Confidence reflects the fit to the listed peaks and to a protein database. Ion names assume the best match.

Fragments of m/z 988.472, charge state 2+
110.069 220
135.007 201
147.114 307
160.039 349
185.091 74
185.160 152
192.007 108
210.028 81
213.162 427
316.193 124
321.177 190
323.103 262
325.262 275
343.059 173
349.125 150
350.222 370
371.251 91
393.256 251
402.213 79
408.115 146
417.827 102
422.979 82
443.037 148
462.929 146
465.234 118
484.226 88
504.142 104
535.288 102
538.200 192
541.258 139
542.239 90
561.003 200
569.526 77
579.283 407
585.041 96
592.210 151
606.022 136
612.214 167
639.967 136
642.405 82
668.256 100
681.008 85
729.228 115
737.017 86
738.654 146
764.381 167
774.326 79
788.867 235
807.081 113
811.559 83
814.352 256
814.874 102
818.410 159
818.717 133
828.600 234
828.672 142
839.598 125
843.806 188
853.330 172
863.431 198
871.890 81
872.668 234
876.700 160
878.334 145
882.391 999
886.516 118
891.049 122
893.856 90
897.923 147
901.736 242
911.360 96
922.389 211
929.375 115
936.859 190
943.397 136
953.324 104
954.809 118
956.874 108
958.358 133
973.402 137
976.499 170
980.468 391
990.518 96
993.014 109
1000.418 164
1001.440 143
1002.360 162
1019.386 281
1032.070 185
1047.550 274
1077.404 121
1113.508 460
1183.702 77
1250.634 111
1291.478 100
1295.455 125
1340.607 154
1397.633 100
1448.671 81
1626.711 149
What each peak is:
147.114	y1 +K
321.177	y3 +SS
541.258	y5 +GY
814.352	y8 +SGE
929.375	y9 +D
1000.418	y10 +A
1113.508	y11 +I
1340.607	y13 +NI
1397.633	y14 +G
1626.711	y16 +DN
882.391	y17(2+) +H
213.162	b2 +LV
350.222	b3 +H
465.234	b4 +D
579.283	b5 +N
863.431	b8 +GNI
976.499	b9 +I
1047.550	b10 +A
871.890	b17(2+)
911.360	y9-H2O
110.069	H immonium
Leading candidate: LVHDNGNIIADSGEGYSSK
Estimated probability: 99%
Modified residues: none
Molecular formula: C83H130N24O32
Calculated mass: 1974.9283 Da
Matched intensity: 32%
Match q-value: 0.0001
Source protein: DUF1508 domain-containing protein (HFX_2916, I3R8M6)
Protein positions: 19-37
Precursor neutral mass: 1974.929 Da
Residues the ladder does not order: L1-V2, N7-I8, S12-E14, G15-Y16

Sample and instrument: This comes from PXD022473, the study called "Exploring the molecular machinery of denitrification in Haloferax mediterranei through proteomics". The analysed material came from Haloferax mediterranei ATCC 33500. Conditions of this sample: strain: R-4 (ATCC 33500); material: membrane fraction (detergent micelles); genotype: wild type; treatment: anaerobic with 50 mM nitrate (denitrifying); time: 6 days anaerobic incubation; medium: 20% salt water with 0.5% yeast extract; extract: Triton X-100 solubilised membrane proteins; method: reversed-phase peptide LC, positive ESI QTOF, Auto MS/MS. Digestion enzyme: trypsin. How were the ions fragmented? By CID.